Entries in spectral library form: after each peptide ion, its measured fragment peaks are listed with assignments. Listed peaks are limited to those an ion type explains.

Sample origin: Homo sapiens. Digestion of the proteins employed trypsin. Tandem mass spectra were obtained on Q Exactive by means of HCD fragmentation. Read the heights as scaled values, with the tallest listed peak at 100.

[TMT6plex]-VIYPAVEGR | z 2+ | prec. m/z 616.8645
102.0553	3	imm. E
112.0872	6	imm. R-NH3
136.0760	6	imm. Y
141.1023	4	internal PA-CO
158.0930	14	y1-NH3
169.0975	10	internal PA
175.1194	18	y1
215.1151	6	y2-NH3
230.1707	100	cleaved tag
232.1409	39	y2
268.1660	7	internal PAV
301.2442	25	a1
329.2393	40	b1
397.2089	6	internal PAVE
414.3286	6	a2
442.3239	32	b2
577.3922	5	a3
605.3878	33	b3
611.3154	9	y6-NH3
628.3422	23	y6
773.4785	19	b5
791.4052	19	y7
872.5474	6	b6
904.4899	29	y8
1001.5805	4	b7
Reliability: 0.99

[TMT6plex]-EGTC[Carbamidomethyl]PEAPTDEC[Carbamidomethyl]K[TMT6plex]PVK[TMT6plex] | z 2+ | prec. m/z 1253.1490
230.1703	100	cleaved tag
331.2186	10	a1
359.2138	35	b1
376.2758	59	y1
416.2310	10	b2
517.2823	39	b3
572.3968	93	y3
649.3189	49	a4
677.3102	100	b4
801.9542	16	y10²⁺
875.4106	17	a6
903.4130	71	b6
914.9974	11	y12²⁺
915.4938	17	y12²⁺ isotope
929.6519	15	y4
946.4473	15	a7
967.4453	14	b13²⁺
974.4442	70	b7
1089.6901	12	y5
1218.7362	55	y6
1244.1420	29	p-H2O²⁺
1287.5759	45	b10
1531.8444	85	y9
1602.8813	32	y10
Reliability: 0.99

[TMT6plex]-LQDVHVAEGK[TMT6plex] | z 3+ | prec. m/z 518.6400
101.0713	7	imm. Q
102.0549	3	imm. E
110.0715	100	imm. H
209.1394	7	internal VH-CO
230.1701	30	cleaved tag
237.1348	10	internal VH
315.2593	3	a1
336.2024	1	internal VHV
343.2545	8	b1
376.2755	32	y1
411.7365	10	b5²⁺
433.2963	18	y2
471.3128	4	b2
562.3398	14	y3
586.3395	63	b3
633.3770	38	y4
657.4109	4	a4
685.4079	44	b4
732.4462	16	y5
822.4606	3	b5
Reliability: 0.99

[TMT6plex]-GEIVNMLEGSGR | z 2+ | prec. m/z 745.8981
102.0554	9	imm. E
104.0533	12	imm. M
112.0874	11	imm. R-NH3
158.0925	18	y1-NH3
175.1190	35	y1
215.1147	9	y2-NH3
230.1706	100	cleaved tag
287.1926	12	b1
359.1713	12	y4-NH3
376.1953	49	y4
388.2400	22	a2
416.2349	59	b2
501.3260	12	a3
529.3198	44	b3
600.3957	8	a4
628.3885	33	b4
736.8925	11	p-H2O²⁺
737.3868	14	p-NH3²⁺
742.4321	61	b5
749.3554	9	y7
863.4088	17	y8
873.4717	41	b6
962.4706	18	y9
986.5565	15	b7
1075.5565	19	y10
1115.5972	16	b8
Reliability: 0.99

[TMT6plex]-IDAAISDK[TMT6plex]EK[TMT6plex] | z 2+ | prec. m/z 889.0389
230.1707	100	cleaved tag
315.2589	15	a1
343.2549	16	b1
376.2769	23	y1
458.2816	39	b2
505.3172	6	y2
529.3197	14	b3
600.3563	26	b4
660.4072	12	y8²⁺
713.4403	11	b5
800.4697	6	b6
862.5789	29	y3
880.0201	11	p-H2O²⁺
915.5019	18	b7
977.5900	5	y4
1064.6335	18	y5
1177.7100	7	y6
1248.7488	9	y7
1319.7896	18	y8
1434.8264	13	y9
Reliability: 0.99